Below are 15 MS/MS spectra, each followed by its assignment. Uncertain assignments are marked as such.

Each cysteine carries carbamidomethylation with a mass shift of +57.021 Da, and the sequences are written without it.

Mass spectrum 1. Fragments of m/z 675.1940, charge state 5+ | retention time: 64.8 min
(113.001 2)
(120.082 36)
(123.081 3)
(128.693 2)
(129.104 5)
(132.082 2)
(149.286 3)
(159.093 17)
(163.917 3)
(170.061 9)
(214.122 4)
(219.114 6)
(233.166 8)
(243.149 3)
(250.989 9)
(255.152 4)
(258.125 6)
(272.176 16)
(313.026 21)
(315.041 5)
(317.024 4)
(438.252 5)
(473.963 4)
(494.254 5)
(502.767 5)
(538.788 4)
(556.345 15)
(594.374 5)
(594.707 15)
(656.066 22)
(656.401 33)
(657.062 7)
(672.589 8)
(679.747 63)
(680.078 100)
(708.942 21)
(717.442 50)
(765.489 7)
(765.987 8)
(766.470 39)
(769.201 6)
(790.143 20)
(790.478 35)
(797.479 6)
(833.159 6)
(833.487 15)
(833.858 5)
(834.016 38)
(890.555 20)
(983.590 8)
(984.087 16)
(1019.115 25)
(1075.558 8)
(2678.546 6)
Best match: WLKVNFSEAFIAWIHIKALRVFVESVLR (90%)
Modified residues: none
Molecular formula: C164H251N41O36
Protein match: V-type proton ATPase subunit C 2 (ATP6V1C2, Q8NEY4)
Position in protein: 327-354
Organism: Homo sapiens
Fragment matches:
y12^2+: 708.942
y13^2+ +I: 765.489
y14^2+ +H: 834.016
y14^3+: 556.345
y15^2+ +I: 890.555
y16^2+ +W: 983.590
y16^3+: 656.066
y17^2+ +A: 1019.115
y17^3+: 679.747
y18^3+ +I: 717.442
y19^3+ +F: 766.470
y20^3+ +A: 790.143
y21^3+ +E: 833.159
b8^2+: 502.767
b9 +A: 1075.558
b8-17^2+: 494.254
a2: 272.176
int. VN: 214.122
int. AF: 219.114
int. AW: 258.125
immonium F: 120.082
immonium W: 159.093
y16^3+ 13C: 656.401
y17^3+ 13C: 680.078
y13^2+ 13C: 765.987
y20^3+ 13C: 790.478
y21^3+ 13C: 833.487
y16^2+ 13C: 984.087

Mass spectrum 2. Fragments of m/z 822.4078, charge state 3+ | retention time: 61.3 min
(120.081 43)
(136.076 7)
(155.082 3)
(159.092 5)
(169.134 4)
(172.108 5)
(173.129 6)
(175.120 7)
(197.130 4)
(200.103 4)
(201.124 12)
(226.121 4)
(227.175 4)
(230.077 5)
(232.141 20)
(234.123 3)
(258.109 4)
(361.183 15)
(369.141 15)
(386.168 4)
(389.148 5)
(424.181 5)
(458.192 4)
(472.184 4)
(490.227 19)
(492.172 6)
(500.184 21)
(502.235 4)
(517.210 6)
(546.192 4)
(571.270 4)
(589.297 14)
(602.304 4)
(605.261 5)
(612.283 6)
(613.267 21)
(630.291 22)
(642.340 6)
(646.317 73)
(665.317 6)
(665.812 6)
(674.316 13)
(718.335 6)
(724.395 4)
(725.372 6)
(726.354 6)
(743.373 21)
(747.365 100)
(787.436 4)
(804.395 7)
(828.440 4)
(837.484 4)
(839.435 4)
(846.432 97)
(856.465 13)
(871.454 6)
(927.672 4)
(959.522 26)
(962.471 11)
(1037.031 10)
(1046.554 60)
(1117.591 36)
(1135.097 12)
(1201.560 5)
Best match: QAADMILLDDNFASIVTGVEEGR with an M+1 precursor (90%)
Modified residues: none
Molecular formula: C105H170N28O38S
Fragment matches:
y1 +R: 175.120
y2 +G: 232.141
y3 +E: 361.183
y4 +E: 490.227
y5 +V: 589.297
y6 +G: 646.317
y7 +T: 747.365
y8 +V: 846.432
y9 +I: 959.522
y10 +S: 1046.554
y11 +A: 1117.591
b2 +QA: 200.103
b4 +AD: 386.168
b5 +M: 517.210
b6 +I: 630.291
b7 +L: 743.373
b8 +L: 856.465
b4-17: 369.141
b5-17: 500.184
b6-18: 612.283
b6-17: 613.267
b7-18: 725.372
b7-17: 726.354
b8-17: 839.435
a2: 172.108
int. SI-28: 173.129
int. SI: 201.124
int. IL: 227.175
int. DN: 230.077
int. AAD: 258.109
int. AADM: 389.148
int. LDDN: 458.192
int. DDNF: 492.172
immonium F: 120.081

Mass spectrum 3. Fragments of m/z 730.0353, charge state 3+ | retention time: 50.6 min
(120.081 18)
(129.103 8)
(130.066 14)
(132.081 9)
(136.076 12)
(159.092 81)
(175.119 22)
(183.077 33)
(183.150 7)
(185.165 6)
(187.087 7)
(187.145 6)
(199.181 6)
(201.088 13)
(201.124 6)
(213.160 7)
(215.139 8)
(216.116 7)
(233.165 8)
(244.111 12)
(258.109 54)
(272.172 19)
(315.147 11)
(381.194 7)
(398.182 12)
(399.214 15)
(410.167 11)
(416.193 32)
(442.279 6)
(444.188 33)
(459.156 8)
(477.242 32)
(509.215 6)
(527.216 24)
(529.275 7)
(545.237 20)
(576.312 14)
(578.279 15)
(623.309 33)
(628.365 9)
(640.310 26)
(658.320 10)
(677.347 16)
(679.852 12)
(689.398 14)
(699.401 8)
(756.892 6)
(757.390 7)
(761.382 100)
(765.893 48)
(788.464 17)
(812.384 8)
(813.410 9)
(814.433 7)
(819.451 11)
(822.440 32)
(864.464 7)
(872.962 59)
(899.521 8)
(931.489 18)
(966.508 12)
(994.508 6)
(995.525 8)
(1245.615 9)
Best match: (ac)-SAGWTLATLGEQGLPHQSHR (99%)
Modified residues: acetylation on the N-terminus
Molecular formula: C95H146N30O30
Protein match: Epithelial sodium channel subunit delta (SCNN1D, P51172)
Position in protein: 638-657
Organism: Homo sapiens
Fragment matches:
y1 +R: 175.119
y3 +SH: 399.214
y6 +PHQ: 761.382
y6^2+: 381.194
y8 +GL: 931.489
y11 +GEQ: 1245.615
y11^2+: 623.309
y12^2+ +L: 679.852
y14^2+ +AT: 765.893
y15^2+ +L: 822.440
y16^2+ +T: 872.962
y18^2+ +GW: 994.508
b2 +(ac)-SA: 201.088
b3 +G: 258.109
b4 +W: 444.188
b5 +T: 545.237
b6 +L: 658.320
y14-18^2+: 756.892
b2-18: 183.077
b6-18: 640.310
a4: 416.193
int. TL-28: 187.145
int. TL: 215.139
int. GW-28: 216.116
int. GW: 244.111
int. AGW: 315.147
immonium W: 159.092
y14-18^2+ 13C: 757.390

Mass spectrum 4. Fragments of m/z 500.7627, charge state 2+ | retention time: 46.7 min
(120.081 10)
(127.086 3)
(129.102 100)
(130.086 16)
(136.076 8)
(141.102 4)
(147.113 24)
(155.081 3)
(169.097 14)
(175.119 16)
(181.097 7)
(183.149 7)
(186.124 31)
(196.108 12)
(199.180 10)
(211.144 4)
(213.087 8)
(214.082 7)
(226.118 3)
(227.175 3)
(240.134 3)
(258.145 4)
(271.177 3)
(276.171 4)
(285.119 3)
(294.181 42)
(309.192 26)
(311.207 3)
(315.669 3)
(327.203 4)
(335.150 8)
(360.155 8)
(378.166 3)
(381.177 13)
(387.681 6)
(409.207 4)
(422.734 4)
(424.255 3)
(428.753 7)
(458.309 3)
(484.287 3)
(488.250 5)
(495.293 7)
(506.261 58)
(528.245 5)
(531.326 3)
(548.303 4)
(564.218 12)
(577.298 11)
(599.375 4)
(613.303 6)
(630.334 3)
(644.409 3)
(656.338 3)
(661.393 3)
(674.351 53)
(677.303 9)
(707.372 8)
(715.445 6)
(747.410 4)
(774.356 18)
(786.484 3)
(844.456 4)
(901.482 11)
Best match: (ac)-NGLPAPDFK (90%)
Modified residues: acetylation on the N-terminus
Molecular formula: C46H69N11O14
Protein match: Kinesin-like protein KIF21A (KIF21A, Q7Z4S6)
Position in protein: 135-143
Organism: Homo sapiens
Fragment matches:
y1 +K: 147.113
y2 +F: 294.181
y3 +D: 409.207
y4 +P: 506.261
y5 +A: 577.298
y6 +P: 674.351
y8 +GL: 844.456
y8^2+: 422.734
b2 +(ac)-NG: 214.082
y1-18: 129.102
y1-17: 130.086
y2-18: 276.171
y4-18: 488.250
y6-18: 656.338
int. PDF: 360.155
int. PAPD: 381.177
int. PAPDF: 528.245
immonium F: 120.081

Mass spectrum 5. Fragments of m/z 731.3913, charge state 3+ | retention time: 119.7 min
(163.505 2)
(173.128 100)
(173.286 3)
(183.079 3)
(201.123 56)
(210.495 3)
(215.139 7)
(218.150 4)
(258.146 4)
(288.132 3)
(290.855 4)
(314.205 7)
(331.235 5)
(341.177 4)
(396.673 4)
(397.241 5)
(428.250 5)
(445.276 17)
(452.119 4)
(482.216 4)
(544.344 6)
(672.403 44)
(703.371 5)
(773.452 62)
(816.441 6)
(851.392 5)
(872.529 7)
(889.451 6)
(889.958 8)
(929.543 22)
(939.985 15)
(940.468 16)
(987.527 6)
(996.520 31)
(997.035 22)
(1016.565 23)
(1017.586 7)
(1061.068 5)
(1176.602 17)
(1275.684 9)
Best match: TVLTGTKN(deam)TVCSGVTGAVNLAK (99%)
Modified residues: deamidation on N8
Molecular formula: C92H162N26O33S
Protein match: Perilipin-4 (PLIN4, Q96Q06)
Position in protein: 361-382
Organism: Homo sapiens
Fragment matches:
y2 +AK: 218.150
y3 +L: 331.235
y4 +N: 445.276
y5 +V: 544.344
y7 +GA: 672.403
y8 +T: 773.452
y9 +V: 872.529
y10 +G: 929.543
y13 +VCS: 1275.684
y18^2+: 889.451
y19^2+ +T: 939.985
y20^2+ +L: 996.520
b2 +TV: 201.123
b3 +L: 314.205
b8: 816.441
b10 +TV: 1016.565
b11 +C: 1176.602
y4-17: 428.250
y20-18^2+: 987.527
b4-18: 397.241
a2: 173.128
int. LT: 215.139
int. GVT: 258.146
y18^2+ 13C: 889.958

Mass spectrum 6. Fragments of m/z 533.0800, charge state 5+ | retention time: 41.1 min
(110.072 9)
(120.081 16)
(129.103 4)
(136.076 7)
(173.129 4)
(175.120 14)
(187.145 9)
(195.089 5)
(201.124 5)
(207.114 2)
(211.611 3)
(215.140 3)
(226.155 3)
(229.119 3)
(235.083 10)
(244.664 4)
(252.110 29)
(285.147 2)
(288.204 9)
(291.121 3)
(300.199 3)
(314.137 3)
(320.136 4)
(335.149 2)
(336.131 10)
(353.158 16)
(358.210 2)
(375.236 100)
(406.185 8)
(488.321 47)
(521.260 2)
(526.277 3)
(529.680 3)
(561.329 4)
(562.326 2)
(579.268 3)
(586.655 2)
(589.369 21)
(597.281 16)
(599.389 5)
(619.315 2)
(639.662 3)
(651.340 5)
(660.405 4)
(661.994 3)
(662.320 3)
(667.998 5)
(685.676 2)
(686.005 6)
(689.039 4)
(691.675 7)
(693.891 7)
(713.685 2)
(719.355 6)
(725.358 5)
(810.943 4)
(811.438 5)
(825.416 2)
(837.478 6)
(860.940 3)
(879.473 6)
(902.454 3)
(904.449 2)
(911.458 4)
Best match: NHTPFLGHHSFSVRPGTEATISIR (99%)
Modified residues: none
Molecular formula: C118H181N37O34
Protein match: Epithelial sodium channel subunit delta (SCNN1D, P51172)
Position in protein: 497-520
Organism: Homo sapiens
Fragment matches:
y1 +R: 175.120
y2 +I: 288.204
y3 +S: 375.236
y4 +I: 488.321
y4^2+: 244.664
y5 +T: 589.369
y6 +A: 660.405
y13^2+: 693.891
y15^2+ +SF: 810.943
y16^2+ +H: 879.473
y16^3+: 586.655
y18^3+ +GH: 651.340
y19^3+ +L: 689.039
b2 +NH: 252.110
b3 +T: 353.158
b5 +PF: 597.281
b8 +LGH: 904.449
b9^2+ +H: 521.260
b18^3+: 667.998
b19^3+ +A: 691.675
b20^3+ +T: 725.358
y3-17: 358.210
b2-17: 235.083
b3-18: 335.149
b3-17: 336.131
b5-18: 579.268
precursor-17^5+: 529.680
int. IS-28: 173.129
int. TI-28: 187.145
int. GH: 195.089
int. IS: 201.124
int. TI: 215.140
immonium H: 110.072
immonium F: 120.081
y15^2+ 13C: 811.438

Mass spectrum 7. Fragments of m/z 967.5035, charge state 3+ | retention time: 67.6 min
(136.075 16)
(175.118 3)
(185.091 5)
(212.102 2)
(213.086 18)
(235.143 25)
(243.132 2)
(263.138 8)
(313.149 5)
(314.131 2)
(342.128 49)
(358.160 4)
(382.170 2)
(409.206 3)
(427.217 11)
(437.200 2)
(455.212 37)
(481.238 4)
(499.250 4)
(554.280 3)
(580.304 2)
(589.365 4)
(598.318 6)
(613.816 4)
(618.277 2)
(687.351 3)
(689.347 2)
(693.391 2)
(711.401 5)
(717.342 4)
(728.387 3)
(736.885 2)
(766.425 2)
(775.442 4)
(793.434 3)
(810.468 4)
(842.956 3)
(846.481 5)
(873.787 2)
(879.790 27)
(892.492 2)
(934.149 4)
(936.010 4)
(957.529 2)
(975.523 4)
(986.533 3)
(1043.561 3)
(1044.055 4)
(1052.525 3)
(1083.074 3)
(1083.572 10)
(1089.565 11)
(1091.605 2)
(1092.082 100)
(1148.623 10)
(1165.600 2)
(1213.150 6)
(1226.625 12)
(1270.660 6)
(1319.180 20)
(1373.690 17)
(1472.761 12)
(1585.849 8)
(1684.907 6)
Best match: VYPDELPNTSVVIVFHNEAWSTLLR with an M+1 precursor (90%)
Modified residues: none
Molecular formula: C134H203N33O39
Protein match: Polypeptide N-acetylgalactosaminyltransferase 13 (GALNT13, Q8IUC8)
Position in protein: 109-133
Organism: Homo sapiens
Fragment matches:
y1 +R: 175.118
y5: 589.365
y6 +W: 775.442
y7 +A: 846.481
y8 +E: 975.523
y9 +N: 1089.565
y10 +H: 1226.625
y10^2+: 613.816
y11 +F: 1373.690
y11^2+: 687.351
y12 +V: 1472.761
y12^2+: 736.885
y13 +I: 1585.849
y14 +V: 1684.907
y14^2+: 842.956
y15^2+ +V: 892.492
y16^2+ +S: 936.010
y17^2+ +T: 986.533
y18^2+ +N: 1043.561
y19^2+ +P: 1092.082
y20^2+ +L: 1148.623
y21^2+ +E: 1213.150
y22^2+ +D: 1270.660
y23^2+ +P: 1319.180
y23^3+: 879.790
y24^3+ +Y: 934.149
b2 +VY: 263.138
b6: 717.342
y19-18^2+: 1083.074
y19-17^2+: 1083.572
a2: 235.143
a6: 689.347
int. PD-28: 185.091
int. PN: 212.102
int. PD: 213.086
int. EL: 243.132
int. PNT: 313.149
int. PDE: 342.128
int. DEL: 358.160
int. PDEL: 455.212
int. PNTSV: 499.250
int. PNTSVV: 598.318
immonium Y: 136.075
y18^2+ 13C: 1044.055

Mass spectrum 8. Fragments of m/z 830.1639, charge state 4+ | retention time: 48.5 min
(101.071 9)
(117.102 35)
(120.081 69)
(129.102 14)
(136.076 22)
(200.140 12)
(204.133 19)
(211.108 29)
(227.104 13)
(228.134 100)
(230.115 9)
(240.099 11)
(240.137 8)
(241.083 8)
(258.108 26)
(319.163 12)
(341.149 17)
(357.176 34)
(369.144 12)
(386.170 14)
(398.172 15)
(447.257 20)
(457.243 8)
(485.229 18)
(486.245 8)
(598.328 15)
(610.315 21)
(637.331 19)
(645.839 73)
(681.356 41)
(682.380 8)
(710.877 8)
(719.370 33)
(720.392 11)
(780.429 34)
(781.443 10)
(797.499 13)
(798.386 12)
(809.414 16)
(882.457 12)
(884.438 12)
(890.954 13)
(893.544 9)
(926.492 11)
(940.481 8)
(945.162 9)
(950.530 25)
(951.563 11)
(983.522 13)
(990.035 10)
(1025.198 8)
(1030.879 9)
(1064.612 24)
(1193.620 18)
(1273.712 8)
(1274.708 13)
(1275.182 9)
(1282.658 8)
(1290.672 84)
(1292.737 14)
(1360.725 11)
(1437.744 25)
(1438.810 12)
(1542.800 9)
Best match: VQEQLGNDVVEKYDYVFPENGLVAYKDGK with an M+1 precursor (80%); VQEQLGN(deam)DVVEKYDYVFPENGLVAYKDGK (5%)
The 1 Da shift has two readings: isotope or deamidation.
Protein match: Phosphomannomutase 2 (PMM2, O15305)
Position in protein: 52-80
Organism: Homo sapiens
Fragment matches for the leading candidate:
y2 +GK: 204.133
y3 +D: 319.163
y4 +K: 447.257
y5 +Y: 610.315
y6 +A: 681.356
y7 +V: 780.429
y9 +GL: 950.530
y11 +EN: 1193.620
y12 +P: 1290.672
y12^2+: 645.839
y13 +F: 1437.744
y13^2+: 719.370
b2 +VQ: 228.134
b3 +E: 357.176
b4 +Q: 485.229
b5 +L: 598.328
y1-18: 129.102
b2-17: 211.108
b6-18: 637.331
a2: 200.140
a4: 457.243
int. PE: 227.104
int. QE-28: 230.115
int. QE-18: 240.099
int. QE: 258.108
int. PEN: 341.149
int. QEQ: 386.170
immonium Q: 101.071
immonium F: 120.081
immonium Y: 136.076

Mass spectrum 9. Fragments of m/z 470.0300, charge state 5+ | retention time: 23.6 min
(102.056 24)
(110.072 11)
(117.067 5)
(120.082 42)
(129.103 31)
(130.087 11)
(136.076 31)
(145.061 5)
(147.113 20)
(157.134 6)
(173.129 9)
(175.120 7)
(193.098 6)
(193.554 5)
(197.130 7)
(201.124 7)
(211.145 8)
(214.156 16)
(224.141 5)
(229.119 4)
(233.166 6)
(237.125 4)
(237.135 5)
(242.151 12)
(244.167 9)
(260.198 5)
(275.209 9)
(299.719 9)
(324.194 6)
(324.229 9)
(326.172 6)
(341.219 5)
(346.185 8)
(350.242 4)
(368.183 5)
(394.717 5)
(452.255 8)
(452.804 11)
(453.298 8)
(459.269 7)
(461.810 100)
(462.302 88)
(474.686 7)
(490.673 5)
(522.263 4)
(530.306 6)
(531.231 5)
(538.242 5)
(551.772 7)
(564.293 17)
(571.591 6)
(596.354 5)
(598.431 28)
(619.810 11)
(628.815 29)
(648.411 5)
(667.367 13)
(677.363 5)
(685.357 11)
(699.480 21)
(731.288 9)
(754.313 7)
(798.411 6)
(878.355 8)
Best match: VNKDDEEFIESNKMHAINGR (90%)
Modified residues: none
Molecular formula: C98H156N30O35S
Protein match: Ceruloplasmin (CP, P00450)
Position in protein: 945-964
Organism: Homo sapiens
Fragment matches:
y1 +R: 175.120
y3 +NG: 346.185
y4 +I: 459.269
y5 +A: 530.306
y6 +H: 667.367
y7 +M: 798.411
y10^2+ +SNK: 564.293
y11^2+ +E: 628.815
y12^2+ +I: 685.357
y11-18^2+: 619.810
immonium E: 102.056
immonium H: 110.072
immonium F: 120.082

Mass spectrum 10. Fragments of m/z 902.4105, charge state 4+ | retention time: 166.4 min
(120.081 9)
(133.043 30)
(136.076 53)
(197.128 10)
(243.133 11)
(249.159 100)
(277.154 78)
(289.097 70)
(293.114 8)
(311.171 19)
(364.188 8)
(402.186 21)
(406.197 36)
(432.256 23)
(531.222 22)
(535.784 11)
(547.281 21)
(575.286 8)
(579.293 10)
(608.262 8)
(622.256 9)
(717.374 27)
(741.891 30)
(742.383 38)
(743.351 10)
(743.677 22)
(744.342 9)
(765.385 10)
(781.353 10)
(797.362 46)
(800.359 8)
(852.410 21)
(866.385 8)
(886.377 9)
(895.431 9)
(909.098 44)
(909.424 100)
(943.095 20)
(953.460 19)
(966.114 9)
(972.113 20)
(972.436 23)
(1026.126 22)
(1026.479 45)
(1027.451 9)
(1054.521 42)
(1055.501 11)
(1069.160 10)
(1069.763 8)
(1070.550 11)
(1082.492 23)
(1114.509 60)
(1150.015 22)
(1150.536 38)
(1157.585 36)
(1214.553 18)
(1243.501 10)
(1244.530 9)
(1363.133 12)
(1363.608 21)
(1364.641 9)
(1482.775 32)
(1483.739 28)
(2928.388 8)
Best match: AGCLEYSTPQGQDCGHTYVPAFITTSAFN(deam)KER (90%)
Modified residues: deamidation on N29
Molecular formula: C156H232N42O53S2
Protein match: Somatomedin-B and thrombospondin type-1 domain-containing protein (SBSPON, Q8IVN8)
Position in protein: 119-150
Organism: Homo sapiens
Fragment matches:
y3 +KER: 432.256
y4 +N(deam): 547.281
y6 +AF: 765.385
y7 +S: 852.410
y8 +T: 953.460
y9 +T: 1054.521
y13: 1482.775
y13^2+: 741.891
y24^2+: 1363.133
y24^3+: 909.098
y27^3+ +YST: 1026.126
y28^3+ +E: 1069.160
b3 +AGC: 289.097
b4 +L: 402.186
b5 +E: 531.222
int. TYV: 364.188
int. LEY: 406.197
immonium F: 120.081
immonium C(cam): 133.043
immonium Y: 136.076
y24^3+ 13C: 909.424

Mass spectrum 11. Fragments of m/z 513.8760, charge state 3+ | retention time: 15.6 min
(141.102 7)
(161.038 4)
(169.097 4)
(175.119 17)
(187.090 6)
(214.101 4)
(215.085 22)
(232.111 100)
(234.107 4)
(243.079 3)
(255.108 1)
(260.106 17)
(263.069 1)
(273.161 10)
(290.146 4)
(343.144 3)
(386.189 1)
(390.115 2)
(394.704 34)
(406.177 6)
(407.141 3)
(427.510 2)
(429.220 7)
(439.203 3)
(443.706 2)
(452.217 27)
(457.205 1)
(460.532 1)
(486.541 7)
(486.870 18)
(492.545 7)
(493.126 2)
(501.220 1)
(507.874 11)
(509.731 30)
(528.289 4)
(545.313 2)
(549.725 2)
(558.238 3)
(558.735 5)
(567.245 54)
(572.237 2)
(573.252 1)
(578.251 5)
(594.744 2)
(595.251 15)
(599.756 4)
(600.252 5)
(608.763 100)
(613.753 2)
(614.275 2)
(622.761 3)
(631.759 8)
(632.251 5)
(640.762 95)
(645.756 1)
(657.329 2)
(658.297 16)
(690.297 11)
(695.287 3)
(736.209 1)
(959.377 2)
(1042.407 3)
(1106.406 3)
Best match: CVM(ox)DDDNEVRDR (99%)
Modified residues: oxidation on M3
Molecular formula: C57H94N20O26S2
Protein match: Coatomer subunit gamma-1 (COPG1, Q9Y678)
Position in protein: 516-527
Organism: Homo sapiens
Fragment matches:
y1 +R: 175.119
y2 +D: 290.146
y4 +VR: 545.313
y4^2+: 273.161
y6^2+ +NE: 394.704
y7^2+ +D: 452.217
y8^2+ +D: 509.731
y9^2+ +D: 567.245
y10^2+ +M(ox): 640.762
y10^3+: 427.510
y11^2+ +V: 690.297
y11^3+: 460.532
b2 +CV: 260.106
b3 +M(ox): 407.141
y3-17: 429.220
y4-17: 528.289
y5-17: 657.329
y6-17^2+: 386.189
y7-17^2+: 443.706
y8-17^2+: 501.220
y9-18^2+: 558.238
y9-17^2+: 558.735
y10-64^2+: 608.763
y10-18^2+: 631.759
y10-17^2+: 632.251
y11-64^2+: 658.297
b3-64: 343.144
a2: 232.111
precursor-64^3+: 492.545
precursor-18^3+: 507.874
int. M(ox)D: 263.069
int. M(ox)DDD: 493.126

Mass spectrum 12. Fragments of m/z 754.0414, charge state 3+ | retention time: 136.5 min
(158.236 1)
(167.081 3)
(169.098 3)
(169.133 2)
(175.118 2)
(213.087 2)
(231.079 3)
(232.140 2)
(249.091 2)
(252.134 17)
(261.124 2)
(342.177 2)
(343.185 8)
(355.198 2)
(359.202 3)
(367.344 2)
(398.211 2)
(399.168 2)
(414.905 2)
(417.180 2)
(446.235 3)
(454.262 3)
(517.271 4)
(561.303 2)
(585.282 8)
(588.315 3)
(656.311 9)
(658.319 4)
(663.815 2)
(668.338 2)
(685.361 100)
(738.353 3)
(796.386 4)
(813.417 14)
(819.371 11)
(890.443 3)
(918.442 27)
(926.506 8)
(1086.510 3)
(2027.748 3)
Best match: VPDGIMAAYPATM(ox)LQPAASPSR (90%)
Modified residues: oxidation on M13
Molecular formula: C98H158N26O31S2
Protein match: Hormone-sensitive lipase (LIPE, Q05469)
Position in protein: 745-766
Organism: Homo sapiens
Fragment matches:
y1 +R: 175.118
y3 +PS: 359.202
y4 +S: 446.235
y5 +A: 517.271
y6 +A: 588.315
y7 +P: 685.361
y7^2+: 343.185
y8 +Q: 813.417
y9 +L: 926.506
b9: 918.442
y3-17: 342.177
y7-17: 668.338
y8-17: 796.386
y8-18^2+: 398.211
a2: 169.133
a9: 890.443
int. PA: 169.098
int. PD: 213.087
int. TM(ox)-18: 231.079
int. TM(ox): 249.091
int. YP: 261.124
int. DGIM: 417.180
int. PATM(ox)LQ: 658.319

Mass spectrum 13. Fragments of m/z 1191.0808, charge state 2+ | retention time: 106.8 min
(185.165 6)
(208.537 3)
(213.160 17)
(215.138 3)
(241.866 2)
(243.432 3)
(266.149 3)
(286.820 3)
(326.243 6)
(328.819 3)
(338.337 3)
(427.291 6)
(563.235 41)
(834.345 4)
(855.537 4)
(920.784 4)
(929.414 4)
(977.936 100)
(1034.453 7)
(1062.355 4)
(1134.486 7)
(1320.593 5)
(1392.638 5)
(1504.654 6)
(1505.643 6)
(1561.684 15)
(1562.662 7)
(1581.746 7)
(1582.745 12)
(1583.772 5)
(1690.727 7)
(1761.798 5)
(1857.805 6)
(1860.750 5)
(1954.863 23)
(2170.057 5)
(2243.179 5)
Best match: LVLTPPAGAGPSGETGAAGVDGGCGGR (90%)
Modified residues: only the fixed ones
Molecular formula: C98H161N31O36S
Protein match: Hormone-sensitive lipase (LIPE, Q05469)
Position in protein: 1049-1075
Organism: Homo sapiens
Fragment matches:
y6: 563.235
y9 +GVD: 834.345
y13: 1134.486
y17: 1504.654
y18 +G: 1561.684
y22: 1857.805
y22^2+: 929.414
y23 +P: 1954.863
y23^2+: 977.936
b2 +LV: 213.160
b3 +L: 326.243
b4 +T: 427.291
a2: 185.165
int. LT: 215.138
int. PPA: 266.149

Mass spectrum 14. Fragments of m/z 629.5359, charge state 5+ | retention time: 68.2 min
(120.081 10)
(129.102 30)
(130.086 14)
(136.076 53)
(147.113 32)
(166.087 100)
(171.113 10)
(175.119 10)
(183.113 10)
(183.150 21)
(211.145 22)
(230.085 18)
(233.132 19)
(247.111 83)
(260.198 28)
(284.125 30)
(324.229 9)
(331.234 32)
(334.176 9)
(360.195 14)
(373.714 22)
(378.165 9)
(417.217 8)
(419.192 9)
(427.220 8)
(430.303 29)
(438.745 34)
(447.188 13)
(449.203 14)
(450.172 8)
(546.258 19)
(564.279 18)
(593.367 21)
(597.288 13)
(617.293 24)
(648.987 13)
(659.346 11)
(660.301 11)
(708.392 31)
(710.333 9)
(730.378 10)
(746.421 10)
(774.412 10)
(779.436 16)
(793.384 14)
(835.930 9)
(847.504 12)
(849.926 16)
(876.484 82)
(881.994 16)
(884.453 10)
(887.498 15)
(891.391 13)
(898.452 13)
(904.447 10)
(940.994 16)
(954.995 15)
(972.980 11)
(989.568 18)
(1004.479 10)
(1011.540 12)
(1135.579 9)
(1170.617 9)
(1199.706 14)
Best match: VM(ox)IGENVDEKHLPTLDHPIIPADYVAIK (99%)
Modified residues: oxidation on M2
Molecular formula: C142H227N35O43S
Protein match: Carbamoyl-phosphate synthase [ammonia], mitochondrial (CPS1, P31327)
Position in protein: 1282-1309
Organism: Homo sapiens
Fragment matches:
y1 +K: 147.113
y2 +I: 260.198
y3 +A: 331.234
y4 +V: 430.303
y5 +Y: 593.367
y6 +D: 708.392
y7 +A: 779.436
y8 +P: 876.484
y8^2+: 438.745
y9 +I: 989.568
y11 +PI: 1199.706
y16^2+: 881.994
b2 +VM(ox): 247.111
b3 +I: 360.195
b4 +G: 417.217
b5 +E: 546.258
b6 +N: 660.301
b16^2+: 904.447
b17^2+ +H: 972.980
b17^3+: 648.987
y1-18: 129.102
y1-17: 130.086
b2-64: 183.113
int. IG: 171.113
int. LP-28: 183.150
int. LP: 211.145
int. PAD: 284.125
int. PII: 324.229
int. YVA: 334.176
int. DYV: 378.165
int. PTLD: 427.220
int. M(ox)IGE: 447.188
int. ADYV: 449.203
int. PTLDH: 564.279
int. PADYVA: 617.293
immonium Y: 136.076

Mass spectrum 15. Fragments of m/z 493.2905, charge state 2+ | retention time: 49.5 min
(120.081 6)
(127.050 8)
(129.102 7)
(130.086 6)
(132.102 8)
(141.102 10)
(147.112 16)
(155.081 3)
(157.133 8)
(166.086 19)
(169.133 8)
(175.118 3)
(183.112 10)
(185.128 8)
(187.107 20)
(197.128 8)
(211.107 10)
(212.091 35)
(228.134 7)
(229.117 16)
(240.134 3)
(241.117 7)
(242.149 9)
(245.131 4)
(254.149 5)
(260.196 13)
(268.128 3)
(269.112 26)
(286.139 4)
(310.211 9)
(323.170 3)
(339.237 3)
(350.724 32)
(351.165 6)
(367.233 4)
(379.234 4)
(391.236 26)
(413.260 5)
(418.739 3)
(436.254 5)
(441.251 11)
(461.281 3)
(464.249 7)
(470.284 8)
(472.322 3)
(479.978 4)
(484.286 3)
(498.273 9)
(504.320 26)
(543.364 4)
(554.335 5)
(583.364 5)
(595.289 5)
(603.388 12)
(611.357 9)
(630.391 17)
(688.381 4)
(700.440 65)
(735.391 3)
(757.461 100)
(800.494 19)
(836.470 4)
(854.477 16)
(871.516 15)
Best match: LN(deam)GPVIMLK (98%)
Modified residues: deamidation on N2
Molecular formula: C45H80N10O12S
Protein match: Polypeptide N-acetylgalactosaminyltransferase 13 (GALNT13, Q8IUC8)
Position in protein: 487-495
Organism: Homo sapiens
Fragment matches:
y1 +K: 147.112
y2 +L: 260.196
y3 +M: 391.236
y4 +I: 504.320
y5 +V: 603.388
y6 +P: 700.440
y6^2+: 350.724
y7 +G: 757.461
y7^2+: 379.234
b2 +LN(deam): 229.117
b3 +G: 286.139
y1-18: 129.102
y1-17: 130.086
b2-18: 211.107
b2-17: 212.091
b3-18: 268.128
b3-17: 269.112
b5-18: 464.249
precursor-18^2+: 484.286
int. GP: 155.081
int. PV-28: 169.133
int. PV: 197.128
int. IM: 245.131
int. GPV: 254.149
int. PVI: 310.211
int. GPVI: 367.233
int. PVIM: 441.251
int. PVIML: 554.335

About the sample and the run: The biological material was derived from Homo sapiens. Protein cleavage by trypsin. Precursor fragmentation: HCD.